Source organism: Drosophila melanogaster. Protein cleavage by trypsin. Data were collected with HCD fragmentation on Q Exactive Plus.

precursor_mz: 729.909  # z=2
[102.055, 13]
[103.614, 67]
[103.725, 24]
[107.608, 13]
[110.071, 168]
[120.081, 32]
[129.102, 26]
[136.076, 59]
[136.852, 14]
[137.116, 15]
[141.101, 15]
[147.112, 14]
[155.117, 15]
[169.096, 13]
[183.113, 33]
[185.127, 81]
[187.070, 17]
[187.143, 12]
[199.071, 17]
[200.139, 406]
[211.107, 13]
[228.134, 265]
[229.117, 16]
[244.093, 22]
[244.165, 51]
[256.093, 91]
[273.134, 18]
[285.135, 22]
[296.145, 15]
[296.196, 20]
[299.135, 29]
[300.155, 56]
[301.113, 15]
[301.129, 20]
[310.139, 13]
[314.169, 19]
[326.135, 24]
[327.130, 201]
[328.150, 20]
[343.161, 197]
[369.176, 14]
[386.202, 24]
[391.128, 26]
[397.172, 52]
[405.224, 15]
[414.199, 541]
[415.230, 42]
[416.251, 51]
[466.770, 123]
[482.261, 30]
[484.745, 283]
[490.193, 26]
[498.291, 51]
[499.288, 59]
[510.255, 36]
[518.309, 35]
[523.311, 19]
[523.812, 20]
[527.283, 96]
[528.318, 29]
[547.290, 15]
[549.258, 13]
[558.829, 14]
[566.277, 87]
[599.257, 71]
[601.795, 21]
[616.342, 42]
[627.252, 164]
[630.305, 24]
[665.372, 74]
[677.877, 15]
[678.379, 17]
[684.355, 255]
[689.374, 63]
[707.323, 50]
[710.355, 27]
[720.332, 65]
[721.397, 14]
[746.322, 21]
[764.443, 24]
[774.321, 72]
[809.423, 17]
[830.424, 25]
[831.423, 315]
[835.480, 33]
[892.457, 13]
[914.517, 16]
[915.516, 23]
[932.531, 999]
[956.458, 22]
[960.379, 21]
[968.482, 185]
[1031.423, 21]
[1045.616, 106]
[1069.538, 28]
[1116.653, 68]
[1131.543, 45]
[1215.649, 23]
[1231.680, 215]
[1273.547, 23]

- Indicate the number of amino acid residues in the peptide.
  Residue count: 14.

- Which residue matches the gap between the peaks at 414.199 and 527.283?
  With a residue mass of 113.084, leucine or isoleucine (L/I) matches the gap of 113.084.

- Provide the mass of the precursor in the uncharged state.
  Result 1457.803 Da; calc: (m/z − 1.00728) × 2.

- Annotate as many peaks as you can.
  147.112: y1, 244.165: y2, 415.230: y4, 528.318: y5, 665.372: y6, 764.443: y7, 835.480: y8, 932.531: y9, 466.770: y9^2, 1045.616: y10, 523.311: y10^2, 1116.653: y11, 558.829: y11^2, 1231.680: y12, 616.342: y12^2, 228.134: b2, 343.161: b3, 414.199: b4, 527.283: b5, 1215.649: b12, 129.102: y1-H2O, 211.107: b2-NH3, 326.135: b3-NH3, 397.172: b4-NH3, 510.255: b5-NH3, 200.139: a2, 386.202: a4, 499.288: a5, 721.397: p-NH3^2, 141.101: int(PA-CO), 169.096: int(PA), 185.127: int(AL), 187.070: int(DA), 229.117: int(ID), 300.155: int(IDA), 405.224: int(PAVH), 518.309: int(PAVHI), 110.071: imm(H), 523.812: y10^2+i

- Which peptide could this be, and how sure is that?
  NIDALPAVHIGNPK, probability 0.99

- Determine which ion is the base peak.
  At m/z 932.531 the ion is y9, which denotes the last 9 residues (PAVHIGNPK), charge 1+.

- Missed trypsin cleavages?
  None.

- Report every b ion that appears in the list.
  b2, b3, b4, b5 and b12.

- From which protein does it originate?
  Phenylalanine--tRNA ligase beta subunit (beta-PheRS, Q9VCA5), residues 428 to 441.